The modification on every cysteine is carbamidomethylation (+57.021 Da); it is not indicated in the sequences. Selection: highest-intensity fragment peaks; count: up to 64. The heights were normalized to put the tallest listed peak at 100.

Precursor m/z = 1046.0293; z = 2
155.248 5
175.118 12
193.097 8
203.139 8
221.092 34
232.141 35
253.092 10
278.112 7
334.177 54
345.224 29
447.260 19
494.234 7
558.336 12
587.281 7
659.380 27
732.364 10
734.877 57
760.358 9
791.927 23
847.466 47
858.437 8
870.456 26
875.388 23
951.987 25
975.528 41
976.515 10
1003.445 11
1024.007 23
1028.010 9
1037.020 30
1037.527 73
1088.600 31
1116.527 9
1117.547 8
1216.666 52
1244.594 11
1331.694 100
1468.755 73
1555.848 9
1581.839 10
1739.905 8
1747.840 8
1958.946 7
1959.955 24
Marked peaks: 175.118 is y1 +R, 232.141 is y2 +G, 345.224 is y3 +L, 558.336 is y6 +GGV, 659.380 is y7 +T, 847.466 is y9 +ST, 975.528 is y10 +Q, 1088.600 is y11 +L, 1216.666 is y12 +Q, 1331.694 is y13 +D, 1468.755 is y14 +H, 734.877 is y14(2+), 1581.839 is y15 +L, 1739.905 is y17 +GT, 870.456 is y17(2+), 951.987 is y18(2+) +Y, 760.358 is b7, 875.388 is b8 +D, 1003.445 is b9 +Q, 1116.527 is b10 +L, 1244.594 is b11 +Q, 732.364 is a7, 1037.020 is prec-H2O(2+), 1037.527 is prec-NH3(2+), 193.097 is int YG-CO, 221.092 is int YG, 253.092 is int HD, 494.234 is int LHDQ
Shortlist:
  TSYGTLHDQLQSTTGGVLGR, confident
PTMs: none
Molecular formula: C88H143N27O32
Calculated monoisotopic mass: 2090.0392 Da
Backbone bonds with an ion: 14 of 19
Precursor neutral mass: 2090.044 Da
Order taken from the database: T1-S2, G4-T5, S12-T13, G15-V17

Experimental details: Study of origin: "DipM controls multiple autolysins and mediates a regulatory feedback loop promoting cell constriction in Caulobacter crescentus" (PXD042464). The specimen is from Caulobacter vibrioides. Protein cleavage by trypsin. MS instrument: Q Exactive Plus | fragmentation: HCD.